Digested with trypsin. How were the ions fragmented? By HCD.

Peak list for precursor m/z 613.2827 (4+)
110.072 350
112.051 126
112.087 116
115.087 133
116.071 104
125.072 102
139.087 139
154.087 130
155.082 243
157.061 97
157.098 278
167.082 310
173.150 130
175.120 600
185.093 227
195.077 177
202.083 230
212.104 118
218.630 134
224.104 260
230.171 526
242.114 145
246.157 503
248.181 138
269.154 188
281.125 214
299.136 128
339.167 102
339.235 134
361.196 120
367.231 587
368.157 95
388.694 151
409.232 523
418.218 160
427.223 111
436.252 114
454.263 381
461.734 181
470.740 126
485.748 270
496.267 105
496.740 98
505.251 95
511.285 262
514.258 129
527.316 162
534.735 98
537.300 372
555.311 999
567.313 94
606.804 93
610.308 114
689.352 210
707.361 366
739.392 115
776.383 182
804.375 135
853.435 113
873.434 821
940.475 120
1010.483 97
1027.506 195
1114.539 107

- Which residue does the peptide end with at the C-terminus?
  Arginine, i.e. R.

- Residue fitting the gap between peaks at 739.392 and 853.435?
  Delta = 114.043; match: asparagine (N) (residue mass 114.043).

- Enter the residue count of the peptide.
  Number of residues: 21.

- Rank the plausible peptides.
  (tmt)-HSTPSNSSNPSGPPS(ph)PNSPHR
Chance of being right: 0.99

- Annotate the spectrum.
  175.120 y1; 409.232 y3; 496.267 y4; 610.308 y5; 707.361 y6; 534.735 y9^2; 367.231 b1; 454.263 b2; 555.311 b3; 739.392 b5; 853.435 b6; 427.223 b6^2; 940.475 b7; 470.740 b7^2; 1027.506 b8; 514.258 b8^2; 689.352 y6-18; 776.383 y7-98; 388.694 y7-98^2; 873.434 y8-98; 485.748 y9-98^2; 1114.539 y11-98; 436.252 b2-18; 218.630 b2-18^2; 537.300 b3-18; 269.154 b3-18^2; 361.196 b5-18^2; 418.218 b6-18^2; 461.734 b7-18^2; 1010.483 b8-17; 505.251 b8-18^2; 339.235 a1; 527.316 a3; 155.082 internal-GP; 157.098 internal-PS-28; 167.082 internal-PS-18; 185.093 internal-PS; 202.083 internal-SN; 212.104 internal-NP; 224.104 internal-PSG-18; 242.114 internal-PSG; 281.125 internal-PSN-18; 299.136 internal-PSN; 339.167 internal-PSGP; 110.072 imm H; 112.087 imm R-17; 230.171 tag ion

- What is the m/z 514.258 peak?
  m/z 514.258, ion b8^2, the first 8 residues (HSTPSNSS), charge 2+.